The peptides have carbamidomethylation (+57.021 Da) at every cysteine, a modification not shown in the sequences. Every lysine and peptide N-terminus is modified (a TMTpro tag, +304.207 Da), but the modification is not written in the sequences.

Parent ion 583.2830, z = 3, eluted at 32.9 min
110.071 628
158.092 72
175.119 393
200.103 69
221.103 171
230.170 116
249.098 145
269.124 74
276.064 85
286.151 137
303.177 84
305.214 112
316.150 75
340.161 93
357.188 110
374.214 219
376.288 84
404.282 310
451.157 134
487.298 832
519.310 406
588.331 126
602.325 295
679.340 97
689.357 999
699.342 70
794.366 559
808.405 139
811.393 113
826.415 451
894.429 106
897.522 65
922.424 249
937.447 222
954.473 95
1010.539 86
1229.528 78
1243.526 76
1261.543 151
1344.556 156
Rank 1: VDCDQHSDIAQR [high, 99%]
Modifications: only the fixed ones
Formula: C64[13C]7H115N21[15N]2O26S
Calculated mass: 1746.8280 Da
Error: -0.5 ppm
Share of listed intensity explained: 86%
Cleavages seen: 11 of 11
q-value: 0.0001
Organism: Mus musculus
Order taken from the database: none
Matched peaks: imm H (110.07), y1-NH3 (158.09), y1 (175.12), AQ internal (200.10), DC internal (276.06), y2-NH3 (286.15), y2 (303.18), intact tag (305.21), SDI internal (316.15), y3-NH3 (357.19), y3 (374.21), a1 (376.29), b1 (404.28), y4 (487.30), b2 (519.31), y5 (602.33), b3 (679.34), y6 (689.36), b4 (794.37), y7-H2O (808.41), y7 (826.42), a5 (894.43), b5 (922.42), y8-NH3 (937.45), y8 (954.47), y10 (1229.53), b8-H2O (1243.53), b8 (1261.54), y11 (1344.56)

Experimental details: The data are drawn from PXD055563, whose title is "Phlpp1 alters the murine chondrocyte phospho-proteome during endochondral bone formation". Taxonomy: Mus musculus. Conditions of this sample: material: chondrocytes; extract: total protein (unenriched); fraction: 10. Proteins were subjected to digestion with trypsin. Source instrument: Orbitrap Fusion Lumos.